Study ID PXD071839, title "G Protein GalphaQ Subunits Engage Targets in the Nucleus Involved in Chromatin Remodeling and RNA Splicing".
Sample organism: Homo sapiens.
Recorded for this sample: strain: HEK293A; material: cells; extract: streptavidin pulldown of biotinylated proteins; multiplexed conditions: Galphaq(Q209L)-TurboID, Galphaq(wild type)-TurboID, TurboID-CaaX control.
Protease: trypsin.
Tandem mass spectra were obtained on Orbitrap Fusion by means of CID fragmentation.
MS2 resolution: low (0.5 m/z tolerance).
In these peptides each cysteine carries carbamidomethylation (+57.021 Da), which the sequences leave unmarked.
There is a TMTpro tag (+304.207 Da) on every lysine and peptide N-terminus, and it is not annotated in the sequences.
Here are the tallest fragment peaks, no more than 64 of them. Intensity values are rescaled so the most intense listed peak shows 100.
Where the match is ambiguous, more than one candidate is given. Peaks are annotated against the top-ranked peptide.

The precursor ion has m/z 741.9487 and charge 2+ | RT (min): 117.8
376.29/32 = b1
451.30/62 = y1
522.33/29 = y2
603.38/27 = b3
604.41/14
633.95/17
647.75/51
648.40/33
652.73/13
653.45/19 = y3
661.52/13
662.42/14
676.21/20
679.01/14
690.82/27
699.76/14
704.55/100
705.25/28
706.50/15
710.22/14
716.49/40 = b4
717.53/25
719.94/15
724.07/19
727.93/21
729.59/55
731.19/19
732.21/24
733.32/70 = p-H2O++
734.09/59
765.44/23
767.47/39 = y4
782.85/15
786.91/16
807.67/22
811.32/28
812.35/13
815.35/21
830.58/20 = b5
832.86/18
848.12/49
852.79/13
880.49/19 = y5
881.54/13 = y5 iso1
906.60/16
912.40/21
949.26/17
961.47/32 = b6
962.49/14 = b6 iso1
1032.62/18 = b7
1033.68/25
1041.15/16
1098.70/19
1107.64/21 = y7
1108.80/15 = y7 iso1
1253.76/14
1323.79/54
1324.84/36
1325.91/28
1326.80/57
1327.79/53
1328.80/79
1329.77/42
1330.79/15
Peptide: ANLLNMAK
Certainty: secure, 99%
Modified residues: only the fixed ones; Chemical formula: C53[13C]14H117N13[15N]4O17S; Mass error: -3.8 ppm; Explained intensity: 26%; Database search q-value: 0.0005; Protein match: RUN and FYVE domain-containing protein 2 (RUFY2, Q8WXA3); Location: 12-19; Protein's organism: Homo sapiens; Residues whose order the peaks leave open: N2-L3